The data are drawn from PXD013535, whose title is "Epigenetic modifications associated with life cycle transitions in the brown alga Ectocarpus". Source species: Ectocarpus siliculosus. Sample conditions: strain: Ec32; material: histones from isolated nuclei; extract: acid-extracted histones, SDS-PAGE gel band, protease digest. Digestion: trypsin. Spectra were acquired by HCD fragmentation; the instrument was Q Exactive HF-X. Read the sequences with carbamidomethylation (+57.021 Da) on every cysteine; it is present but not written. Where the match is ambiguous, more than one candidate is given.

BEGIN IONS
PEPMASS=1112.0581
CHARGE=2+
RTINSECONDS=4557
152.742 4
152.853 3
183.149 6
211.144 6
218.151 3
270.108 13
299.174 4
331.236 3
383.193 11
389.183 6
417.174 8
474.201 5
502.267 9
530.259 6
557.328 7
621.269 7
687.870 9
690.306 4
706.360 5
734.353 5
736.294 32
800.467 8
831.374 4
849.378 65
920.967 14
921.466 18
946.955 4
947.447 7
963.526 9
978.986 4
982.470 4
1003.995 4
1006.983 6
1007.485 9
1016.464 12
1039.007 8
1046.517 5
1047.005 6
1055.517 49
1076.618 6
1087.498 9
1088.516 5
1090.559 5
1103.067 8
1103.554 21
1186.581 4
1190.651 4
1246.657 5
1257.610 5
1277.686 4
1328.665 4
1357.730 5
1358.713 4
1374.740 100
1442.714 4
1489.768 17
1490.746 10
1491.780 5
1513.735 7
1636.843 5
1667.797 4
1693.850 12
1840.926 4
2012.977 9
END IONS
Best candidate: IPGDFGFDPSNLYSRPELAK (99%)
Formula: C102H151N25O31 | Calculated mass: 2222.1008 Da | Intensity explained: 77% | Bond coverage: 16 of 19 | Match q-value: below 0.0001 | Source protein: Light harvesting complex protein (LHCP34, D7FWB9) | Position in protein: 154-173
Peak assignments:
a(2)	183.149
b(2)	211.144
y(2)	218.151
internal PGD	270.108
y(3)	331.236
b(4)	383.193
internal PGDF	417.174
internal PGDFG	474.201
a(5)	502.267
b(5)	530.259
y(5)	557.328
internal PGDFGF	621.269
y(12)++	687.870
a(7)	706.360
b(7)	734.353
y(7)	800.467
b(8)-H2O	831.374
b(8)	849.378
y(16)++	920.967
y(16)++ isotope	921.466
b(17)++	946.955
y(8)	963.526
y(18)++	1006.983
y(18)++ isotope	1007.485
b(19)++	1039.007
y(19)-H2O++	1046.517
y(19)-NH3++	1047.005
y(19)++	1055.517
y(9)	1076.618
prec-H2O++	1103.067
prec-NH3++	1103.554
y(10)	1190.651
y(11)	1277.686
y(12)-NH3	1357.730
y(12)	1374.740
y(13)	1489.768
y(14)	1636.843
y(15)	1693.850
y(16)	1840.926
y(18)	2012.977